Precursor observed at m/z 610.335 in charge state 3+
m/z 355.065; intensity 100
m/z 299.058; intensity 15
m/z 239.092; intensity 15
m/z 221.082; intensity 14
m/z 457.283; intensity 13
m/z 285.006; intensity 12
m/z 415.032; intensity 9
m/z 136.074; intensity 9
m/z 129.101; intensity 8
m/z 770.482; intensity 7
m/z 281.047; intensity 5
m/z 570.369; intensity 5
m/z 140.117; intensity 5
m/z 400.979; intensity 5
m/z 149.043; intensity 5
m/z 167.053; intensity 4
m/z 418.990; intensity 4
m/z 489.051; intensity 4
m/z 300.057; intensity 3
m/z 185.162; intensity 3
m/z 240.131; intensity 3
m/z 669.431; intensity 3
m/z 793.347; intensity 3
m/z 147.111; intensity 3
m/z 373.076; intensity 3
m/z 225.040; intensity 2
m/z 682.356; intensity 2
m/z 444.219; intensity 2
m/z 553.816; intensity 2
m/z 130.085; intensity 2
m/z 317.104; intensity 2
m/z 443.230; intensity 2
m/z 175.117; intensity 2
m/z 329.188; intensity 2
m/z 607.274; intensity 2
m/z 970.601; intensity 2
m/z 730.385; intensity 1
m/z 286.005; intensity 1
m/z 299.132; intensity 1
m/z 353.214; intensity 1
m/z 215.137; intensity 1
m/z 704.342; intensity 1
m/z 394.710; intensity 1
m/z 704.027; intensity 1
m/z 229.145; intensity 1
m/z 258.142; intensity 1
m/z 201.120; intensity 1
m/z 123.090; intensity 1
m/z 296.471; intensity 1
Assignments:
147.111: y1
457.283: y4
229.145: y4²⁺
570.369: y5
669.431: y6
770.482: y7
970.601: y9
258.142: b2
129.101: y1-H2O
130.085: y1-NH3
240.131: b2-H2O
353.214: b3-H2O
Ranking:
#1 EKLEAAGC(+57.02)SLTVLPGRK (confidence 90%)
Formula: C78H137N23O25S | Monoisotopic mass: 1827.9877 Da | Matched intensity: 17% | Bonds covered: 7 of 16 | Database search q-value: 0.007 | Order not shown by the fragments: E1-K2, L3-C8, S9-L10, P14-R16

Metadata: Conditions of this sample: organism: Nicotiana benthamiana. Proteins were subjected to digestion with trypsin. Run on Orbitrap Exploris 480, fragmented with HCD.